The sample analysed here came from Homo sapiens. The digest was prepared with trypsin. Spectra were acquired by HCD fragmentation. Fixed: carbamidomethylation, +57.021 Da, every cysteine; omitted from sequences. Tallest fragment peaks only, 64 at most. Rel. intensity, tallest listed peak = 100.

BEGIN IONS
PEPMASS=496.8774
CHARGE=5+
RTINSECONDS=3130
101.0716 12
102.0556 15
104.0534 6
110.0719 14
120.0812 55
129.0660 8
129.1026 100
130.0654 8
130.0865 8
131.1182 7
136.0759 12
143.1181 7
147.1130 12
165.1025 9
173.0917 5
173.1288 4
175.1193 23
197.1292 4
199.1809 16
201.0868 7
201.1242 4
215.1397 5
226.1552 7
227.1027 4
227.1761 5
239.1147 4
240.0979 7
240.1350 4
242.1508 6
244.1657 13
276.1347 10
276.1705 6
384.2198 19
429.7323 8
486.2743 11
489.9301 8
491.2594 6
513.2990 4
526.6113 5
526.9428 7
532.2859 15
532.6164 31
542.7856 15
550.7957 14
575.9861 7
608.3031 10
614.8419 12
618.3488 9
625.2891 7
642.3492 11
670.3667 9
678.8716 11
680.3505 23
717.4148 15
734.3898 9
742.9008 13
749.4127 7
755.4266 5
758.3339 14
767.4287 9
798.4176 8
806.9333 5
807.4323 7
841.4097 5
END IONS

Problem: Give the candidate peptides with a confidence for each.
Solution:
#1 LKAEAELLQQQKELAQEQARR: 0.99

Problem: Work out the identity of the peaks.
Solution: 101.0716 imm(Q), 102.0556 imm(E), 175.1193 y1, 429.7323 y7 2+, 486.2743 y8 2+, 513.2990 b5, 550.7957 y9 2+, 575.9861 y14 3+, 614.8419 y10 2+, 642.3492 b6, 670.3667 y11-NH3 2+, 678.8716 y11 2+, 734.3898 y12-NH3 2+, 742.9008 y12 2+, 755.4266 b7, 798.4176 y13-NH3 2+, 806.9333 y13 2+, 807.4323 y13 2+ M+1

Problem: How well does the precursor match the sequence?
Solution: 0.0 ppm, based on a calculated m/z of 496.8774.